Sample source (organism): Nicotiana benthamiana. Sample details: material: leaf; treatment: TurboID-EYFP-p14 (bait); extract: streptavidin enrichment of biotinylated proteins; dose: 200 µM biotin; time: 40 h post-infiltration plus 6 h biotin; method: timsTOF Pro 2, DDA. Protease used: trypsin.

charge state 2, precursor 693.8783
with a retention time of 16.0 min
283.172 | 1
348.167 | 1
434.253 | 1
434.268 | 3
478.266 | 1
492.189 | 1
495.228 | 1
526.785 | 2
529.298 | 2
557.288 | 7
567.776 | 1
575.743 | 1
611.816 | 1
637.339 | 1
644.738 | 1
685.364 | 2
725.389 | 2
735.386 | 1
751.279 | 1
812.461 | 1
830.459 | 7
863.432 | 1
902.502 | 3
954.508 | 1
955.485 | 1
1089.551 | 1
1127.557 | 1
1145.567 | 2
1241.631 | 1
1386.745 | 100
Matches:
#1 KLDEAPALDVTSK: 90%
PTMs: none
Formula: C60H103N15O22
Backbone bonds with an ion: 5 of 12
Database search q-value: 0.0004
Source protein: FK506-binding protein 5 isoform X1 (LOC107784592, A0A1S3ZA22)
Location: 242-254
Precursor neutral mass: 1385.742 Da
Stretches of unproven order: K1-L2, D3-A5, P6-A7, L8-D9, T11-K13
Peak labels: 434.268 is y4 | 830.459 is y8 | 1145.567 is y11 | 557.288 is b5 | 725.389 is b7 | 526.785 is b10++ | 812.461 is y8-H2O | 1127.557 is y11-H2O | 1241.631 is y12-NH3 | 611.816 is b12-H2O++ | 529.298 is a5 | 685.364 is p-NH3++ | 1386.745 is p